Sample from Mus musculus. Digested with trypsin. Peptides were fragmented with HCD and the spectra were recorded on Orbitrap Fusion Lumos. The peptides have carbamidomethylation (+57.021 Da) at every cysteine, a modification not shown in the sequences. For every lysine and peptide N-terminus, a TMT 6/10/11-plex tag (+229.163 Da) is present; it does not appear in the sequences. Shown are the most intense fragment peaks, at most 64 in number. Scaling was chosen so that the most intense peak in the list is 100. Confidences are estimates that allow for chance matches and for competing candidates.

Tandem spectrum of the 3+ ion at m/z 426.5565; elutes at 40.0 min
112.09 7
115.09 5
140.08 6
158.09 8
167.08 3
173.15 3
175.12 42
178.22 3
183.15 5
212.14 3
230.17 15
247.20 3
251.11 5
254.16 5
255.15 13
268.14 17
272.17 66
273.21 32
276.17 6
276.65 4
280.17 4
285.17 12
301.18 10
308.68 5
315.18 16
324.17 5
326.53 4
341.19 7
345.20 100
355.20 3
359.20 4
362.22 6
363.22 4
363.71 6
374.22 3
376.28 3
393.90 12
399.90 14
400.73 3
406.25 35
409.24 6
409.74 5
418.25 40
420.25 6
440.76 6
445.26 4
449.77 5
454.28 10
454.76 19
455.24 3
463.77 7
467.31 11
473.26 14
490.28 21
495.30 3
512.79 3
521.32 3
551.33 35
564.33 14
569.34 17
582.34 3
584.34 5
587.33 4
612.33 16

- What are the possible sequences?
  DQRPLS(+79.97)PR (99%)

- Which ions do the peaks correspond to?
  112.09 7 imm R-NH3
115.09 5 ?
140.08 6 ?
158.09 8 y1-NH3
167.08 3 ?
173.15 3 ?
175.12 42 y1
178.22 3 ?
183.15 5 ?
212.14 3 ?
230.17 15 whole tag
247.20 3 ?
251.11 5 ?
254.16 5 y2-H2O
255.15 13 y2-NH3
268.14 17 ?
272.17 66 y2
273.21 32 ?
276.17 6 y5-H3PO4²⁺
276.65 4 ?
280.17 4 ?
285.17 12 int(QR)
301.18 10 ?
308.68 5 ?
315.18 16 b3²⁺
324.17 5 ?
326.53 4 ?
341.19 7 y3-H3PO4
345.20 100 b1
355.20 3 b4-NH3²⁺
359.20 4 ?
362.22 6 ?
363.22 4 ?
363.71 6 b4²⁺
374.22 3 ?
376.28 3 ?
393.90 12 p-H3PO4³⁺
399.90 14 ?
400.73 3 ?
406.25 35 ?
409.24 6 ?
409.74 5 ?
418.25 40 y7-H3PO4²⁺
420.25 6 b5²⁺
440.76 6 ?
445.26 4 a2
449.77 5 ?
454.28 10 y4-H3PO4
454.76 19 b6-H3PO4²⁺
455.24 3 b2-H2O
463.77 7 ?
467.31 11 ?
473.26 14 b2
490.28 21 ?
495.30 3 int(QRPL)
512.79 3 ?
521.32 3 ?
551.33 35 y5-H3PO4
564.33 14 ?
569.34 17 ?
582.34 3 ?
584.34 5 ?
587.33 4 ?
612.33 16 b3-NH3